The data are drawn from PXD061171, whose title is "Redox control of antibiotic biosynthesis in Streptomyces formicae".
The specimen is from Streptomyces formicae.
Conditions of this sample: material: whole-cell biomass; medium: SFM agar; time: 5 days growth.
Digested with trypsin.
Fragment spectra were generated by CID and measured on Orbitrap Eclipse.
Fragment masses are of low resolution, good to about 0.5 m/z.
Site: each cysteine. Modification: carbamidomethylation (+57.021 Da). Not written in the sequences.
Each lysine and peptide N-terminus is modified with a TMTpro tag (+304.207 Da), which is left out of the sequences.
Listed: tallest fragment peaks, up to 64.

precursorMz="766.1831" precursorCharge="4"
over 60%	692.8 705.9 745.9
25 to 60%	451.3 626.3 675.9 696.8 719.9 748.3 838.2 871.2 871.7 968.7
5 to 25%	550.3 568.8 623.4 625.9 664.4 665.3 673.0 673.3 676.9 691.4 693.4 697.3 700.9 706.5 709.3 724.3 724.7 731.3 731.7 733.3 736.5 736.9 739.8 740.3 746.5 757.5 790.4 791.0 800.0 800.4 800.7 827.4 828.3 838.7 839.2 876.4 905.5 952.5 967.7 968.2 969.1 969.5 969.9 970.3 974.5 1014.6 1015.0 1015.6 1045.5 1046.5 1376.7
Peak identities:
y1+ +K	451.3
y2+ +V	550.3
y3+ +N	664.4
y4+ +Y	827.4
y5+ +F	974.5
y6+ +A	1045.5
y9++ +VEH	705.9
y12++ +QGK	1014.6
y13+++ +E	719.9
b4+	691.4
b5+ +V	790.4
b6+ +D	905.5
b15+++	745.9
b17+++ +YN	838.2
b13+++ or b4-H2O+	673.3
b14+++ or y9-H2O++	696.8
y3+ isotope	665.3
y6+ isotope	1046.5
Likeliest peptide: STVVVDEQGKVEHAFYNVK - confident
PTMs: only the fixed ones | Elemental formula: C120[13C]21H224N28[15N]6O40 | Precursor error: -1.1 ppm | Species: Streptomyces formicae | Neutral mass: 3060.703 Da | Stretches of unproven order: S1-V4, Q8-K10, V11-H13